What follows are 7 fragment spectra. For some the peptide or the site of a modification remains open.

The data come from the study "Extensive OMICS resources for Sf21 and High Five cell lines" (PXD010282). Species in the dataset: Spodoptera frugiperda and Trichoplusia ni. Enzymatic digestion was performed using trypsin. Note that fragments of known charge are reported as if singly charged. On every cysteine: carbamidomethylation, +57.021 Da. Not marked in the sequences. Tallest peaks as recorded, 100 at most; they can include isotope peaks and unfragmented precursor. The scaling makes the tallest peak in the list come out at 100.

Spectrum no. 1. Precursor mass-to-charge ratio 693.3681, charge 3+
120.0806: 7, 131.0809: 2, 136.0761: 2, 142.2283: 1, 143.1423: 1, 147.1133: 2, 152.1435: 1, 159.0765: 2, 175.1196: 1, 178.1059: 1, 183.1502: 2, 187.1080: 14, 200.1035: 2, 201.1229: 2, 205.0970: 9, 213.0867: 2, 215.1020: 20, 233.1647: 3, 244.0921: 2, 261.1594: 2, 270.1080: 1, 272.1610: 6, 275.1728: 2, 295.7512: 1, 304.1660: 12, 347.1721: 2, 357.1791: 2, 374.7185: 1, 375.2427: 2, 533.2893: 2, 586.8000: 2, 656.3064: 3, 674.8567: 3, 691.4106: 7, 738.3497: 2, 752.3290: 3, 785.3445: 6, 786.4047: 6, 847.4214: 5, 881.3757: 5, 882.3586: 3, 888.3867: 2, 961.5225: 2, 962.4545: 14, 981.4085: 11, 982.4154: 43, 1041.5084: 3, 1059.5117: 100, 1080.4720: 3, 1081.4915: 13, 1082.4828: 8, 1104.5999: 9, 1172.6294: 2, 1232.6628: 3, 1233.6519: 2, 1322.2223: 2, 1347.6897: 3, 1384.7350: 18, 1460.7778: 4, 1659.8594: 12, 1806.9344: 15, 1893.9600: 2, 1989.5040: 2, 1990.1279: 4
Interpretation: SALFAQIN[+0.9840]QGENITSSLRK
Match probability: 85%
Not ruled out: SALFAEINQGENITSSLRK 15%
The fragments do not clearly separate these candidates.
Interpreted peaks (first sequence):
mz,ion
120.0806,imm. F
131.0809,a2
147.1133,y1
159.0765,b2
272.1610,b3
691.4106,y6
786.4047,y14-NH3++
1104.5999,y10
1232.6628,y11
1347.6897,y12
1460.7778,y13
1659.8594,y15
1806.9344,y16

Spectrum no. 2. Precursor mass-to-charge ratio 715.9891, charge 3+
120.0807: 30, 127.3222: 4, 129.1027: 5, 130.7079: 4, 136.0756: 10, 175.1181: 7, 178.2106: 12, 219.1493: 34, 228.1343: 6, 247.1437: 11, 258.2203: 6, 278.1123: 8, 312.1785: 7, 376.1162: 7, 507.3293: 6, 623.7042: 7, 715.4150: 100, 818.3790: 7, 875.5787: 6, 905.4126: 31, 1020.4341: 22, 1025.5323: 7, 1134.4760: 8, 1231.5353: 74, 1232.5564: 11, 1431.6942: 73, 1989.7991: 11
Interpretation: FVINYDYPNN[+0.9840]SEDYVHR
Match probability: 98%
Interpreted peaks:
mz,ion
120.0807,imm. F
136.0756,imm. Y
175.1181,y1
219.1493,a2
228.1343,internal-IN
247.1437,b2
278.1123,internal-NY
312.1785,y2
818.3790,y6
905.4126,y7
1020.4341,y8
1134.4760,y9
1231.5353,y10

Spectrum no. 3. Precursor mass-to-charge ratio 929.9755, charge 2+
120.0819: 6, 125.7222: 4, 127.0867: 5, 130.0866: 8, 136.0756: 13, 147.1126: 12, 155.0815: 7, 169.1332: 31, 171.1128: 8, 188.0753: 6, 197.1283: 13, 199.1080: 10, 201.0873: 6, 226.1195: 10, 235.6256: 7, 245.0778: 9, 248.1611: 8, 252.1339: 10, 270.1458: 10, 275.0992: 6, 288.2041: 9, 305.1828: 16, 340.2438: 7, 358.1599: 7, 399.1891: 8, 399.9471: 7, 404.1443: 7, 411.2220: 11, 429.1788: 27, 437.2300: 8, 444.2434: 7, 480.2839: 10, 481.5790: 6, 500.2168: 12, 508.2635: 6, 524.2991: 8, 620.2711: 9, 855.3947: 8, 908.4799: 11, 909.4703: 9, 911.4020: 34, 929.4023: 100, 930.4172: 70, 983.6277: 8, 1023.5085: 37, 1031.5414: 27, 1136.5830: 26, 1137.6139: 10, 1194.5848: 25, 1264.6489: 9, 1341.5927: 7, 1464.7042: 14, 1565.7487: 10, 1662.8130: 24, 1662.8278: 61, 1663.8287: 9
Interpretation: PVPTAEQLDAELDAYVK
Match probability: 99%
Interpreted peaks:
mz,ion
130.0866,y1-NH3
136.0756,imm. Y
147.1126,y1
169.1332,a2
197.1283,b2
252.1339,internal-PTA-H2O
270.1458,internal-PTA
358.1599,internal-ELD
399.1891,internal-PTAE
480.2839,y4
908.4799,y8
1023.5085,y9
1136.5830,y10
1264.6489,b12
1464.7042,y13
1565.7487,y14
1662.8278,y15
1663.8287,y15 isotope

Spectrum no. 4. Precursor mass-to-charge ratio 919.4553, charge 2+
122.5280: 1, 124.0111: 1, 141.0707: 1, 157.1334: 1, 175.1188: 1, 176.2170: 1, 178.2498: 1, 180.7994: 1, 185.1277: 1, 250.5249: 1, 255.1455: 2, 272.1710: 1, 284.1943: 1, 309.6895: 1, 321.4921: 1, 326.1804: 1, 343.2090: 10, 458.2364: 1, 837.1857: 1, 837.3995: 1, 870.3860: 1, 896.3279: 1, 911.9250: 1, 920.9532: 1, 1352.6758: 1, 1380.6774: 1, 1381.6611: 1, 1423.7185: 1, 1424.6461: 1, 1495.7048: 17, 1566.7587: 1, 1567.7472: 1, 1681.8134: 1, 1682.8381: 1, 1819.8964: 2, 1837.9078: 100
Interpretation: AIVISGGPNSVYAEDAPR, carrying a sodium ion in place of a proton (+21.982 Da) at an undetermined site
Match probability: 40%
Interpreted peaks:
mz,ion
157.1334,a2
175.1188,y1
185.1277,b2
255.1455,y2-NH3
272.1710,y2
284.1943,b3
326.1804,y3-NH3
343.2090,y3
458.2364,y4
1352.6758,a14
1380.6774,b14
1495.7048,b15
1837.9078,p

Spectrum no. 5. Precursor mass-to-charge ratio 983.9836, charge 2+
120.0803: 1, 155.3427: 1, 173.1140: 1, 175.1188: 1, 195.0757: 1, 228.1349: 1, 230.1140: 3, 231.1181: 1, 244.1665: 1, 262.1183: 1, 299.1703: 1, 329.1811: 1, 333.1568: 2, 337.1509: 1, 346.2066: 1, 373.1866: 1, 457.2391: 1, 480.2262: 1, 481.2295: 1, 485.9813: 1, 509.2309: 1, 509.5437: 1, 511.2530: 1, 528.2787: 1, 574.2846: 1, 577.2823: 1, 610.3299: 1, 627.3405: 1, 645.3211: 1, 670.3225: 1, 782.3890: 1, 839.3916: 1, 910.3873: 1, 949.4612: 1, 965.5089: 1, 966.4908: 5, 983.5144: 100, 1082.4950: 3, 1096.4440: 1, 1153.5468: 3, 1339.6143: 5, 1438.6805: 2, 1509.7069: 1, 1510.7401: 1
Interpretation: TQVQAVWAGWGHASENPK picked at isotope +1
Match probability: 99%
Interpreted peaks:
mz,ion
228.1349,internal-QV
230.1140,b2
231.1181,b2 isotope
244.1665,y2
299.1703,internal-VQA
329.1811,b3
457.2391,b4
511.2530,b5-NH3
528.2787,b5
574.2846,y5
577.2823,y11++
610.3299,b6-NH3
627.3405,b6
645.3211,y6
670.3225,y12++
782.3890,y7
839.3916,y8
1082.4950,y10
1153.5468,y11
1339.6143,y12
1438.6805,y13
1509.7069,y14

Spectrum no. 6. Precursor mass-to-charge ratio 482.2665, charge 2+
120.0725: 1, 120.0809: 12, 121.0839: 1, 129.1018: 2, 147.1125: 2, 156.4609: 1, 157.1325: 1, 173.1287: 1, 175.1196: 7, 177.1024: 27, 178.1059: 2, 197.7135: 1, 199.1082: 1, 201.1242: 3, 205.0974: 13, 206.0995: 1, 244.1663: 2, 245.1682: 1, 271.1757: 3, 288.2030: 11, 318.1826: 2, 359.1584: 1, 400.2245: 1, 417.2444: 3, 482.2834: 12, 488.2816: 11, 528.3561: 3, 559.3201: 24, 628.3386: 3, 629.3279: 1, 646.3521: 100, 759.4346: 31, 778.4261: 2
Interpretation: GFISAAELR
Match probability: 99%
Interpreted peaks:
mz,ion
120.0809,imm. F
121.0839,imm. F isotope
173.1287,internal-IS-CO
175.1196,y1
177.1024,a2
178.1059,a2 isotope
201.1242,internal-IS
205.0974,b2
206.0995,b2 isotope
271.1757,y2-NH3
288.2030,y2
318.1826,b3
359.1584,internal-SAAE
400.2245,y3-NH3
417.2444,y3
488.2816,y4
559.3201,y5
628.3386,y6-H2O
629.3279,y6-NH3
646.3521,y6
759.4346,y7

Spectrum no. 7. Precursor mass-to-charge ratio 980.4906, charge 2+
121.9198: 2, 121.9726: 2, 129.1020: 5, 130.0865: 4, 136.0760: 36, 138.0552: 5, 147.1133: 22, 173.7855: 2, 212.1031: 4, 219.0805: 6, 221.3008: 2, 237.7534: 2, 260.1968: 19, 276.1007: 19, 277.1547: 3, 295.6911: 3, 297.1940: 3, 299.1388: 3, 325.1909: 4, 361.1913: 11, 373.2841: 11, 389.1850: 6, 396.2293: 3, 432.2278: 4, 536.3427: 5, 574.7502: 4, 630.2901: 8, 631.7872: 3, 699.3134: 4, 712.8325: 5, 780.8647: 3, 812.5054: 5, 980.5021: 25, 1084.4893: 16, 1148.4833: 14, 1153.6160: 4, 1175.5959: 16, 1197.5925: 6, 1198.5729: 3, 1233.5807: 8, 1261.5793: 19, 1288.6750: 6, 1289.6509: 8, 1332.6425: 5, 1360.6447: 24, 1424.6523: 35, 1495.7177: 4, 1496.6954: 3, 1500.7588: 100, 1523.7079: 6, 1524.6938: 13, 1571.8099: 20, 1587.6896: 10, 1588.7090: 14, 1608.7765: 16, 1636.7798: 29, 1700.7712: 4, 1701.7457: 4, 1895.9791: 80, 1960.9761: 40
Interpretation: AM[+15.9949]GLAPDLPEDLYYLIK and a sodium ion in place of a proton (+21.982 Da), position not fixed by the fragments
Match probability: 90%
Interpreted peaks:
mz,ion
129.1020,y1-H2O
130.0865,y1-NH3
136.0760,imm. Y
147.1133,y1
212.1031,b3-CH4SO
219.0805,b2
260.1968,y2
276.1007,b3
277.1547,internal-LY
361.1913,a4
373.2841,y3
389.1850,b4
536.3427,y4
812.5054,y6
1084.4893,b11-CH4SO
1148.4833,b11
1175.5959,y9
1233.5807,a12
1261.5793,b12
1288.6750,y10
1360.6447,b13-CH4SO
1424.6523,b13
1500.7588,y12
1523.7079,b14-CH4SO
1571.8099,y13
1587.6896,b14
1636.7798,b15-CH4SO
1700.7712,b15